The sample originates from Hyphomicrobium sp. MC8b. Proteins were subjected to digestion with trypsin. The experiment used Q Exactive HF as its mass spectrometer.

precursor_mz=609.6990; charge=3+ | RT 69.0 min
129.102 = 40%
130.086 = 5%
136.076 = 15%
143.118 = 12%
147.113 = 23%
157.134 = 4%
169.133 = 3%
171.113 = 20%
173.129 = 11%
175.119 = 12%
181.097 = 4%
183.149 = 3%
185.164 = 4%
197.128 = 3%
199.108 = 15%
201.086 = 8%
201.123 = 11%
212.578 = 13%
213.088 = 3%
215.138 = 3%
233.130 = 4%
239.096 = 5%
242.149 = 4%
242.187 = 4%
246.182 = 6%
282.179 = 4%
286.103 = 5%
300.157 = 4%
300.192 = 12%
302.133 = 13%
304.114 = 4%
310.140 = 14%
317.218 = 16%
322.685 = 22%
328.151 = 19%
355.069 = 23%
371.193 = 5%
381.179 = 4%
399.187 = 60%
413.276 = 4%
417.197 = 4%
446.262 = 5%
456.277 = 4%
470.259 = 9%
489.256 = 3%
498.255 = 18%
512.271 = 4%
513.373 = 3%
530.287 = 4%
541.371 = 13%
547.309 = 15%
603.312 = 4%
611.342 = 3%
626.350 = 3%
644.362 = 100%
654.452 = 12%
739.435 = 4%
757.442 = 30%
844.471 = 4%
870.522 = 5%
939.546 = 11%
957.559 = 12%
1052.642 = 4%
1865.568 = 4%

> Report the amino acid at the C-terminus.
Lysine (K)

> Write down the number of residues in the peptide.
17 residues.

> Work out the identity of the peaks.
147.113 y1
246.182 y2
317.218 y3
446.262 y4
547.309 y5
644.362 y6
322.685 y6²⁺
757.442 y7
242.187 b2
541.371 b5
654.452 b6
870.522 b8
957.559 b9
129.102 y1-H2O
130.086 y1-NH3
300.192 y3-NH3
530.287 y5-NH3
626.350 y6-H2O
739.435 y7-H2O
939.546 b9-H2O
1052.642 b10-H2O
513.373 a5
143.118 int(AV-CO)
171.113 int(AV)
173.129 int(SL-CO)
181.097 int(PT-H2O)
197.128 int(IT-H2O)
199.108 int(PT)
201.086 int(EA)
201.123 int(SL)
215.138 int(IT)
286.103 int(TDS-H2O)
300.157 int(EAV)
302.133 int(TEA)
304.114 int(TDS)
310.140 int(PTE-H2O)
328.151 int(PTE)
399.187 int(PTEA)
413.276 int(SLVI)
417.197 int(ITDS)
498.255 int(PTEAV)

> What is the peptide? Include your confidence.
LKSLVITDSILPTEAVK
Conf.: 99%
Other contenders: -

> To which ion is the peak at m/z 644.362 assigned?
Peak at m/z 644.362, assigned y6: the last 6 residues (PTEAVK), charge 1+.

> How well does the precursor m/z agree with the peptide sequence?
Error in ppm: -0.7 (calculated m/z 609.6994).